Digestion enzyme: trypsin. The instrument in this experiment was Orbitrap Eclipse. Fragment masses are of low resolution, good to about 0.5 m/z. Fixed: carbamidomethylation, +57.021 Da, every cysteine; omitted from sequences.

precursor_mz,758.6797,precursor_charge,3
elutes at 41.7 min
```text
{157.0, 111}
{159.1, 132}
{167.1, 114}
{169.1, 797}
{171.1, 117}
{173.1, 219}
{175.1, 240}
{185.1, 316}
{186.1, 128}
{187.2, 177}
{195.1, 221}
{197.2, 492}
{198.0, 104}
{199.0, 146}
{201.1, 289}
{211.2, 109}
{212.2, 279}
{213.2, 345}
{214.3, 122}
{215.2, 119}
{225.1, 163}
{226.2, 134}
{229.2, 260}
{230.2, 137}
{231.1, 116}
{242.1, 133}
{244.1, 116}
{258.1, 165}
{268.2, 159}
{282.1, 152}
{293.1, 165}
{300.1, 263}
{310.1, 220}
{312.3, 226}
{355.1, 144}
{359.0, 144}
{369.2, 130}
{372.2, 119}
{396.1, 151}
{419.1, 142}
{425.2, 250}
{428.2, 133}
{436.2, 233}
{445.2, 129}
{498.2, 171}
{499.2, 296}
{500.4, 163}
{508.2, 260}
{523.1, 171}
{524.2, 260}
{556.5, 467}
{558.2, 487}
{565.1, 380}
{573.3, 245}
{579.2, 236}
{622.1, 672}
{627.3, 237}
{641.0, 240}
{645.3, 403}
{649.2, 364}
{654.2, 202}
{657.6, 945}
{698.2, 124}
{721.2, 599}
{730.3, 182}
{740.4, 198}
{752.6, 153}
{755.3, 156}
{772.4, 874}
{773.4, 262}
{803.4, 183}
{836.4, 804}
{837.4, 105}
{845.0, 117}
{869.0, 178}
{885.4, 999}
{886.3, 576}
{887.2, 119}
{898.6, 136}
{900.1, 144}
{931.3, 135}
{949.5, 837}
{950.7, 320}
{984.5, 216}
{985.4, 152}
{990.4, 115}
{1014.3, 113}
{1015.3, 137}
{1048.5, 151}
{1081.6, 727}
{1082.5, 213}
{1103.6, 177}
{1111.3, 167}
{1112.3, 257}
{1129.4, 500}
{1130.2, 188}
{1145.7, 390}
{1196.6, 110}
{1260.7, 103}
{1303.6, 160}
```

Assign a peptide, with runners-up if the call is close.
NPDSHGYDKDPVLDVWNM[+15.9949]R - near certain, 99%

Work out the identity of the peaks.
imm. W = 159.1; y1 = 175.1; b2-NH3 = 195.1; b2 = 212.2; b3-NH3 = 310.1; b4-H2O = 396.1; y3 = 436.2; y13^3 or b10-H2O^2 = 556.5; b10^2 = 565.1; y9^2 = 573.3; y5 = 721.2; y12^2 = 752.6; y6 = 836.4; y6 isotope = 837.4; y7 = 949.5; b9 = 1014.3; y8 = 1048.5; b10 = 1129.4; y9 = 1145.7; y10 = 1260.7